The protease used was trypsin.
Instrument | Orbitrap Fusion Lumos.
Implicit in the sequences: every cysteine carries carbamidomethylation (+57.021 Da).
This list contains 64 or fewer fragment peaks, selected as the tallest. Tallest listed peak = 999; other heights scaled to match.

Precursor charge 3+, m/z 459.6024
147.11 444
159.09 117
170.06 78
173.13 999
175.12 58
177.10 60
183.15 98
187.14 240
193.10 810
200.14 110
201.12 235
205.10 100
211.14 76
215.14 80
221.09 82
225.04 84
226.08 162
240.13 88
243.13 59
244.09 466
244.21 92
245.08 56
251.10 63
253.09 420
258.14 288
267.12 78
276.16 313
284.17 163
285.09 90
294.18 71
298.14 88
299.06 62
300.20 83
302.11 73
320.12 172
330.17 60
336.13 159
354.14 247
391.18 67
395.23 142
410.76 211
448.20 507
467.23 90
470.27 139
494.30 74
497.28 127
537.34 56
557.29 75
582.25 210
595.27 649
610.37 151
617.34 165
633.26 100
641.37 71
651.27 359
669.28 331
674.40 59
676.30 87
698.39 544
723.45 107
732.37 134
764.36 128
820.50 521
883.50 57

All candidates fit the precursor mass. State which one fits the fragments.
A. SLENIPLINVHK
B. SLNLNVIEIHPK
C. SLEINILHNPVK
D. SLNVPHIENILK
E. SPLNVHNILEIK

The peptide is SLENIPLINVHK (A).

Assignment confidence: 0.99
Peak annotations:
147.11,y1
284.17,y2
497.28,y4
610.37,y5
723.45,y6
820.50,y7
410.76,y7^2+
201.12,b2
330.17,b3
557.29,b5
173.13,a2
537.34,int(PLINV)
674.40,int(PLINVH)
Probable co-eluting peptide: DHTLDSLFGDEK (3+), giving b2 253.09, y2 276.16, b3 354.14, y3 391.18, y4 448.20, b4 467.23, b5 582.25, y5 595.27, b6 669.28